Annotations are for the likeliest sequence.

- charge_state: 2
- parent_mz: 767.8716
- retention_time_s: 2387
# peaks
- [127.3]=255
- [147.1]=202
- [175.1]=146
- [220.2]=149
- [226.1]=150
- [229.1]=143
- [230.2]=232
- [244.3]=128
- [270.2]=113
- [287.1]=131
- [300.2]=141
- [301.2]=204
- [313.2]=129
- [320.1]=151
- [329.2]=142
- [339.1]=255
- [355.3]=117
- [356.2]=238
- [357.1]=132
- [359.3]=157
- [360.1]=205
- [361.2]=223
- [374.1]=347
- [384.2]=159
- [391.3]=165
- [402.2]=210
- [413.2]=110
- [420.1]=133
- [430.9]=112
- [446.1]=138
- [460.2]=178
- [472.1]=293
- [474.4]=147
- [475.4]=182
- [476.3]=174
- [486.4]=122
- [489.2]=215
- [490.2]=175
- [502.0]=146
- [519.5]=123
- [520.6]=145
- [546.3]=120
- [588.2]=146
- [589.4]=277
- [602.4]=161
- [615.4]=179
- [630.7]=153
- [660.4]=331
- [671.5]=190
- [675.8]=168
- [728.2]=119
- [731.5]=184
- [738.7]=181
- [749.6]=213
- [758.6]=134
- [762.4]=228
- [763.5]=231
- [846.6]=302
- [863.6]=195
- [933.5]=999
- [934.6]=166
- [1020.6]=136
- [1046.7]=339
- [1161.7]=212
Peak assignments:
y1 +K 147.1
y3 +TL 361.2
y4 +N 475.4
y5 +A 546.3
y6 +N 660.4
y7 +A 731.5
y8 +D 846.6
y9 +S 933.5
y10 +L 1046.7
y11 +D 1161.7
b3 +[+43.0058]-DSK 374.1
b4 +D 489.2
b5 +L 602.4
b3-H2O 356.2
b4-NH3 472.1
b6-H2O 671.5
y9 iso1 934.6
Possible peptides: {"[+43.0058]-DSKDLSDANANTLK": "high, 90%"}
Modifications: carbamylation on the N-terminus
Calculated mass: 1533.7271 Da
Error: +1.0 ppm
Cleavages seen: 10 of 13
Order not shown by the fragments: D1-K3, T12-L13

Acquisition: Sample from Methylorubrum extorquens PA1. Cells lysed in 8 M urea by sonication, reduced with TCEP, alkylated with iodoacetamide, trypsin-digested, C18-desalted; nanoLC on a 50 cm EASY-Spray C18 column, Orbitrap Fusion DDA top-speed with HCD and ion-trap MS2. The sample: strain: PA1; material: bacterial cells; setting: in planta (Arabidopsis thaliana phyllosphere). The digest was prepared with trypsin. Note that the data were acquired on Orbitrap Fusion with HCD fragmentation. Low-resolution MS/MS; allow 0.5 m/z on fragment masses.